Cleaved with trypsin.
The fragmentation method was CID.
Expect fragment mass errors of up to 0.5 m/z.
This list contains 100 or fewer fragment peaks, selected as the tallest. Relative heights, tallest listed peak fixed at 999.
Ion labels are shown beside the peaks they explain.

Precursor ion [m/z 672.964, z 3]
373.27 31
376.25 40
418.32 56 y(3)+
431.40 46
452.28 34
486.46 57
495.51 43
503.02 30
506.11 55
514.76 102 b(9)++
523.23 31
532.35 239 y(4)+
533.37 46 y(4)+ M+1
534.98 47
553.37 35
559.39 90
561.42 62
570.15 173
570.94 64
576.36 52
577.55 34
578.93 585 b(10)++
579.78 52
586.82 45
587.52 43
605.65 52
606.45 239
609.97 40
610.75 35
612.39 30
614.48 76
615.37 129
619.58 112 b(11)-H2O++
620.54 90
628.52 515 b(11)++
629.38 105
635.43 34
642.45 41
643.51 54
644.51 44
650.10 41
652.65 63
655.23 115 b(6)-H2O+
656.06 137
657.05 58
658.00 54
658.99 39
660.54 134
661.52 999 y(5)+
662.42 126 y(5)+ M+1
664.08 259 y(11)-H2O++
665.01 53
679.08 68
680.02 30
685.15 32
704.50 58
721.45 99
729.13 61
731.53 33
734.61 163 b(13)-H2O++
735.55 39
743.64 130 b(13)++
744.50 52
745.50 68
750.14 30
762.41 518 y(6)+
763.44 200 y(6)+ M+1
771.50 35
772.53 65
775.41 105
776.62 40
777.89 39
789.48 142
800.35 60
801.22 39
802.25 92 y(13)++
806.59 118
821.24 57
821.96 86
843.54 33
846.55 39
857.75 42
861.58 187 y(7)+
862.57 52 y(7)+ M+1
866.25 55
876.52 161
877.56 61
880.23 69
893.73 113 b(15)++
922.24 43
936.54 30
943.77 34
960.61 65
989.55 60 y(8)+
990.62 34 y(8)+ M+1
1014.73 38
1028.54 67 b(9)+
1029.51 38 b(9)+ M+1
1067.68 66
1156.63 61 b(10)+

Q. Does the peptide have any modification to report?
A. No reportable modification.

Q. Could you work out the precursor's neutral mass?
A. M = (m/z − 1.00728) × 3 = 2015.870 Da.

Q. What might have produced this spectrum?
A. DGNQEEHFAQVTENWGR
Probability: 99%

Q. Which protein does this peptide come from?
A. Putative aldouronate transport system substrate-binding protein (SAMN02745229_03502, A0A1M6DBY3, Butyrivibrio fibrisolvens), residues 336 to 352.

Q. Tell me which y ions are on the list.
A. y3, y4, y5, y6, y7, y8 and y13.

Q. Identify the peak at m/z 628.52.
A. The ion b(11)++ accounts for m/z 628.52: the first 11 residues (DGNQEEHFAQV), charge 2+.